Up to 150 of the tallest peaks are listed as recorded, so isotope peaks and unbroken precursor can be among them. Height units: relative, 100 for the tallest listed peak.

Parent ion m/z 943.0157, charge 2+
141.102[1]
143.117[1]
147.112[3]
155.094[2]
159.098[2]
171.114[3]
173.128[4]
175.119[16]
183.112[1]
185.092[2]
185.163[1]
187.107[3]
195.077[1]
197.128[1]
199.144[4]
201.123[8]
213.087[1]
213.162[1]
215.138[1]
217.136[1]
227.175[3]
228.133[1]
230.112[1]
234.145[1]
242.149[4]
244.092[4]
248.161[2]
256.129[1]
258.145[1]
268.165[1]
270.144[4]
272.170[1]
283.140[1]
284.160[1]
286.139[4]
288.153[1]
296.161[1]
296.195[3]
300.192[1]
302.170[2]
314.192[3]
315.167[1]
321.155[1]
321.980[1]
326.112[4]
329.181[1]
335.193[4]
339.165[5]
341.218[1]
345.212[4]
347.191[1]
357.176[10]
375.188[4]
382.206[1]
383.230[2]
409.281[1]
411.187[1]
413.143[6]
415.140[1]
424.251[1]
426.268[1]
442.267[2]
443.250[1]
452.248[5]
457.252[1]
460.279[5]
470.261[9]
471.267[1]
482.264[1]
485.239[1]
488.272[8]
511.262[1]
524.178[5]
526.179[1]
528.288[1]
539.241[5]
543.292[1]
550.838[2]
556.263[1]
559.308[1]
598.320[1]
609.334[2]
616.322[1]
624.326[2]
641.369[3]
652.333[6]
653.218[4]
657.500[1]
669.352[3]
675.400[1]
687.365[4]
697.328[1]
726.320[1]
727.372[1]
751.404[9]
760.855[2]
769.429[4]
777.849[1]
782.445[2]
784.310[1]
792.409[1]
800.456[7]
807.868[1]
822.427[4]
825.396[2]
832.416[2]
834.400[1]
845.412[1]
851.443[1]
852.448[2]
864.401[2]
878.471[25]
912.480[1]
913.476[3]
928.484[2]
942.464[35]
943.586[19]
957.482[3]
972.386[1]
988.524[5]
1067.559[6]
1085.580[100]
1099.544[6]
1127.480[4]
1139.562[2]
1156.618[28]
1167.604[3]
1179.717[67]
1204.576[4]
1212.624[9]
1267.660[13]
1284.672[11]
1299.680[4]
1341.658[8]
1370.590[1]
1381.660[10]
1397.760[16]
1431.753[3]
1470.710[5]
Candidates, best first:
* LSSSIIQAPPSEQLVTSK, secure
Calculated mass: 1884.0204 Da
Precursor mass error: -1.9 ppm
Intensity explained: 41%
Cleavages seen: 12 of 17
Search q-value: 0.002
Precursor neutral mass: 1884.017 Da
Order taken from the database: L1-S2, P10-E12, Q13-V15
Peak assignments:
- y1, 147.112
- y2, 234.145
- y3, 335.193
- y6, 675.400
- y9, 988.524
- y10, 1085.580
- y10++, 543.292
- y11, 1156.618
- y12, 1284.672
- y13, 1397.760
- b2, 201.123
- b3, 288.153
- b4, 375.188
- b5, 488.272
- b8, 800.456
- y10-H2O, 1067.559
- y12-NH3, 1267.660
- b2-H2O, 183.112
- b3-H2O, 270.144
- b4-H2O, 357.176
- b5-H2O, 470.261
- b8-H2O, 782.445
- a2, 173.128
- a4, 347.191
- a5, 460.279
- PS internal, 185.092
- II internal, 227.175
- IQ internal, 242.149
- QLV internal, 341.218
- PPSE internal, 411.187
- IIQA internal, 426.268
- SIIQ internal, 442.267
- PPSEQ internal, 539.241
- b5-H2O 13C, 471.267

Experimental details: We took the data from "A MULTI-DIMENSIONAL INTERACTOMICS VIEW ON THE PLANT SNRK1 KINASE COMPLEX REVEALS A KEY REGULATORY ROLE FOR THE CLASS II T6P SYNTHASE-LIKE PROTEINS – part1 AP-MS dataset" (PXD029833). The sample derives from Arabidopsis thaliana. Digestion enzyme: trypsin.